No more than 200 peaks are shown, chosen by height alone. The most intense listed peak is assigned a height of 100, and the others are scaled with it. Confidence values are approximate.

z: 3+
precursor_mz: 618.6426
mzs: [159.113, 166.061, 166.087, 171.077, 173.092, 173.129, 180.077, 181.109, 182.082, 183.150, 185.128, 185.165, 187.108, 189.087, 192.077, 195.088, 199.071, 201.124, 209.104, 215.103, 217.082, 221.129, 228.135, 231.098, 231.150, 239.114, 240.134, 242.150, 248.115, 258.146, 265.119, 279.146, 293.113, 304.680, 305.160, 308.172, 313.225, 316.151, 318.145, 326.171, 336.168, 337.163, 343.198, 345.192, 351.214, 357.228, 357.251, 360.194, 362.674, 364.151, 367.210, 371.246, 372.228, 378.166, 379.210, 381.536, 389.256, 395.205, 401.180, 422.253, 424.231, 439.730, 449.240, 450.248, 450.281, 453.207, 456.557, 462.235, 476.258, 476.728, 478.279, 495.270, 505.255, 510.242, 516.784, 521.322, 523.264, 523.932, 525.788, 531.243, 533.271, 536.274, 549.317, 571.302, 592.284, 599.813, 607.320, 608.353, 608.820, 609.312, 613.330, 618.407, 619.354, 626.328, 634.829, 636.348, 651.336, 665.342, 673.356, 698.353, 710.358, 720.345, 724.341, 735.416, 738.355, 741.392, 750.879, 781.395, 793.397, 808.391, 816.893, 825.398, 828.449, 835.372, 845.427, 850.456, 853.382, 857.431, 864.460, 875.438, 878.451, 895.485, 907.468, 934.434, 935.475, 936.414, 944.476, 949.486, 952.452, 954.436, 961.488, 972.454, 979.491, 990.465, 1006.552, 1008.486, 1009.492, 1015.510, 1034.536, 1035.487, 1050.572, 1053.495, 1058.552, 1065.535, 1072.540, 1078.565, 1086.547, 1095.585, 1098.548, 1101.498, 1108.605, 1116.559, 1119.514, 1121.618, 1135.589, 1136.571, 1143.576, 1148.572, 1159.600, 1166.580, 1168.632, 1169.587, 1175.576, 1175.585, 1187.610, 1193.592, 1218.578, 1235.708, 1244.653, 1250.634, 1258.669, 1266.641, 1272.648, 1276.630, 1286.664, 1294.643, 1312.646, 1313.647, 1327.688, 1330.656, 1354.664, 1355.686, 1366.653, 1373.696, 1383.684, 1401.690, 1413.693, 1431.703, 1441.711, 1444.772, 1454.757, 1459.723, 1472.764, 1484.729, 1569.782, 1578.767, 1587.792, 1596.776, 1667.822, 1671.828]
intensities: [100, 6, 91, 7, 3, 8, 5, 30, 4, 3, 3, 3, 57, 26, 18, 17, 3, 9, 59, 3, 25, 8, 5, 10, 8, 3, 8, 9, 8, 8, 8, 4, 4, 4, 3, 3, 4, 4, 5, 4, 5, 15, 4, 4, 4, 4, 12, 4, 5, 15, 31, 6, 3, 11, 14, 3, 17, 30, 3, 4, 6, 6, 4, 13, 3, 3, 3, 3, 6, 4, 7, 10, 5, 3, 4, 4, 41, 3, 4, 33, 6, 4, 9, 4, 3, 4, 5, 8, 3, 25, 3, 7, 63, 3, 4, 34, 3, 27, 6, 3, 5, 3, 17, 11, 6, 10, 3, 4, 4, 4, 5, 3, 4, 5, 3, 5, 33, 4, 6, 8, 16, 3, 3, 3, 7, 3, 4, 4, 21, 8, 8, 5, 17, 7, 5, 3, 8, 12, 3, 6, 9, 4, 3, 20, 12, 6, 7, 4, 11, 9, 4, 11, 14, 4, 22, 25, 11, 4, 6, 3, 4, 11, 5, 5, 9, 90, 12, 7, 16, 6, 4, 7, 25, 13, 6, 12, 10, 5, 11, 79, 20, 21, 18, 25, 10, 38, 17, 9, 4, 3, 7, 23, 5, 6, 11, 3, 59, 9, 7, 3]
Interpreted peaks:
166.087 → y1
875.438 → y7
990.465 → y8
1119.514 → y9
1218.578 → y10
1459.723 → y13
1596.776 → y14
1667.822 → y15
187.108 → b2
258.146 → b3
395.205 → b4
523.264 → b6
636.348 → b7
735.416 → b8
864.460 → b9
979.491 → b10
1135.589 → b11
1272.648 → b12
1373.696 → b13
1472.764 → b14
1587.792 → b15
364.151 → y3-H2O
857.431 → y7-H2O
972.454 → y8-H2O
1101.498 → y9-H2O
1441.711 → y13-H2O
1578.767 → y14-H2O
240.134 → b3-H2O
505.255 → b6-H2O
1355.686 → b13-H2O
1454.757 → b14-H2O
1569.782 → b15-H2O
1671.828 → b16-NH3
159.113 → a2
367.210 → a4
495.270 → a6
608.353 → a7
1244.653 → a12
1444.772 → a14
242.150 → internal GAL
308.172 → internal VAH
316.151 → internal TVD
337.163 → internal AHGA
379.210 → internal HGAL
401.180 → internal EDR
453.207 → internal HTVD
510.242 → internal DRHT
Interpretation: SVAHGALVEDRHTVDTF
ID confidence: 99%
Formula: C80H124N24O27; Bond coverage: 14 of 16; From protein: TPR_REGION domain-containing protein (ddl-3, Q9XW00); Residues: 219-235; Organism: Caenorhabditis elegans; Neutral mass: 1852.906 Da

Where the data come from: Sample source (organism): Caenorhabditis elegans. Sample conditions: strain: syp-4::ha(ie29); gfp::cosa-1(meIs8); genotype: HA-tagged SYP-4, GFP-tagged COSA-1; material: meiotic nuclei from germline; time: young adult (48 hours after L1); medium: peptone-enriched nematode growth medium with E. coli OP50; treatment: bait: anti-HA antibody (SYP-4::HA); extract: anti-HA immunoprecipitation, in-gel digestion. The protease used was chymotrypsin.